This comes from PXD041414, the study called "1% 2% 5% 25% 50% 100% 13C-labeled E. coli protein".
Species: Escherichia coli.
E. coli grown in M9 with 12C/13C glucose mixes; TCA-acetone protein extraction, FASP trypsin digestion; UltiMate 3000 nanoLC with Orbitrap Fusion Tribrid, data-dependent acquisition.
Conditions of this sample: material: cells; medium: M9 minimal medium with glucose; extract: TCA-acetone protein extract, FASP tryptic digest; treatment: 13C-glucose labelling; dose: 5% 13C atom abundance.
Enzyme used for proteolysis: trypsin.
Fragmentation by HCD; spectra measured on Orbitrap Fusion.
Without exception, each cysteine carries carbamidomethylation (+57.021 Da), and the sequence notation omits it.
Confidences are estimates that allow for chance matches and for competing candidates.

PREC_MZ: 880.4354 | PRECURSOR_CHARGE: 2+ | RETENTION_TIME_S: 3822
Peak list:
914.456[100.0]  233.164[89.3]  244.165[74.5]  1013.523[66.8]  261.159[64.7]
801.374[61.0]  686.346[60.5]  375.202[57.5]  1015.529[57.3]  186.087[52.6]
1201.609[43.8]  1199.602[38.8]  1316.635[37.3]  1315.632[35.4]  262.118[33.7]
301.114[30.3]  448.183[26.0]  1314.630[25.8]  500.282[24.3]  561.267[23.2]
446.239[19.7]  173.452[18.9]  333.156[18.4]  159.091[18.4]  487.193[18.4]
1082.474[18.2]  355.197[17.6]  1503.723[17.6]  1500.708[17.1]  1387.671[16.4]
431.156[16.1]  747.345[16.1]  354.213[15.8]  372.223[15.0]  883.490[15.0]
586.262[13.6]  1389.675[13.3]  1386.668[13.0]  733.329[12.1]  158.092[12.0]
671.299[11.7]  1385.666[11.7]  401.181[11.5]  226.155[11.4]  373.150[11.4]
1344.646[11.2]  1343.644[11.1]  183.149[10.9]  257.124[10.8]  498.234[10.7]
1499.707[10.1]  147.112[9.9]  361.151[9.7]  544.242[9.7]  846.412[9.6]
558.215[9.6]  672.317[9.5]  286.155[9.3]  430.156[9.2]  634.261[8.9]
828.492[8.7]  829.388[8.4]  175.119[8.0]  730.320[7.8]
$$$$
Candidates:
1. IFNADWVIDGEQQPK, very high
Modified residues: none; Calculated monoisotopic mass: 1758.8577 Da; Matched intensity: 79%; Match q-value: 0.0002; Protein: Phosphoribosylformylglycinamidine synthase (purL, P15254); Residues: 221-235; Species: Escherichia coli; Stretches of unproven order: I1-F2, G10-E11
Fragment matches: 147.112 (y1); 158.092 (int(NA-CO)); 159.091 (Imm-W); 186.087 (int(NA)); 226.155 (y2-H2O); 233.164 (a2); 244.165 (y2); 257.124 (int(QQ)); 261.159 (b2); 262.118 (int(FN)); 286.155 (int(WV)); 301.114 (int(NAD)); 333.156 (int(FNA)); 354.213 (y3-H2O); 355.197 (y3-NH3); 372.223 (y3); 373.150 (int(ADW)); 375.202 (b3); 401.181 (int(DWV)); 430.156 (int(DGEQ)); 446.239 (b4); 448.183 (int(FNAD)); 487.193 (int(NADW)); 500.282 (y4); 544.242 (b5-NH3); 561.267 (b5); 686.346 (y6); 730.320 (b6-NH3); 747.345 (b6); 801.374 (y7); 829.388 (b7-NH3); 846.412 (b7); 914.456 (y8); 1013.523 (y9); 1199.602 (y10); 1314.630 (y11); 1315.632 (y11 isotope); 1316.635 (y11 2nd isotope); 1385.666 (y12); 1386.668 (y12 isotope); 1387.671 (y12 2nd isotope); 1499.707 (y13); 1500.708 (y13 isotope)